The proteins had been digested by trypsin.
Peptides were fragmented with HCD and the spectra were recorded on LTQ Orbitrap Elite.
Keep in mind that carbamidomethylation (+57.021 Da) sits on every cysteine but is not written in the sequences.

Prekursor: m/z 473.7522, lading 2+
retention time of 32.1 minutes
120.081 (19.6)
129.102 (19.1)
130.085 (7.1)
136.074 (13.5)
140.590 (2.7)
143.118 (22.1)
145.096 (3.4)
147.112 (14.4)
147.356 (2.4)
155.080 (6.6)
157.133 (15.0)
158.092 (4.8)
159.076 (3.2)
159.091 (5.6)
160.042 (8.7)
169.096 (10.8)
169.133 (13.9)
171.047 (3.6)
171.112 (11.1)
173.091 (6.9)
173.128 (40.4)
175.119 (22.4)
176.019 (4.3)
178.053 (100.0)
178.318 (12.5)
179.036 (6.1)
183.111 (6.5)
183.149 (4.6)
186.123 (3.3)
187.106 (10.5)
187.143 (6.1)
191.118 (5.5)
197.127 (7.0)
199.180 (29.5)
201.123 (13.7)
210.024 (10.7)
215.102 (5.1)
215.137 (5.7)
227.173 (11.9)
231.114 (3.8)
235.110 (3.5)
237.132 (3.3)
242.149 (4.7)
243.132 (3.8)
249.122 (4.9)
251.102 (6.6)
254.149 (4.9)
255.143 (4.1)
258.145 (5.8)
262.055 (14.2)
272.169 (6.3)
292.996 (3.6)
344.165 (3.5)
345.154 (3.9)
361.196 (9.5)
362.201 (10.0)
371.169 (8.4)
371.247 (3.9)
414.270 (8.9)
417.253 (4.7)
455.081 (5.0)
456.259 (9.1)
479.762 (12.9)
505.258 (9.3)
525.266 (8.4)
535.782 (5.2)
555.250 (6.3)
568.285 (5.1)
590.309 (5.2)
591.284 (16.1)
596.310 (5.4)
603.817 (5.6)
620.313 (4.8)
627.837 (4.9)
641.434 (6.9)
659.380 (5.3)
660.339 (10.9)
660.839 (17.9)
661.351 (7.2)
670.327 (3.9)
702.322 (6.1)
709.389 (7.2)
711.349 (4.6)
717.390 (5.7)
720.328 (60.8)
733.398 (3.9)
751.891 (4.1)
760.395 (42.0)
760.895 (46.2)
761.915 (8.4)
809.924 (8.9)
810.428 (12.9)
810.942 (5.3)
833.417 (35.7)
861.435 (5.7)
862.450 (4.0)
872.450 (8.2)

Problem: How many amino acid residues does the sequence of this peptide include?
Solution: Peptide length = 7 residues.

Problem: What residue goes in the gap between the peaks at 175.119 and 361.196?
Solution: Observed difference: 186.077. Matching residue: tryptophan (W). Residue mass: 186.079.

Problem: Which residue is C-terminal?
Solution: Arginine, written R.

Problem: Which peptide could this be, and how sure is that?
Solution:
- ILETEWR - 95%

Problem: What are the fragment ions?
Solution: y1-NH3+ 158.092; imm. W 159.091; y1+ 175.119; a2+ 199.180; b2+ 227.173; y2-NH3+ 344.165; y2+ 361.196; y4+ 591.284; y5-H2O+ 702.322; y5+ 720.328; y6+ 833.417
Probably mixed in: VDPVHYAIYSQK [z=3] - y1+ 147.112; b2+ 215.102; y3+ 362.201; y4+ 525.266; y6+ 709.389; y7+ 872.450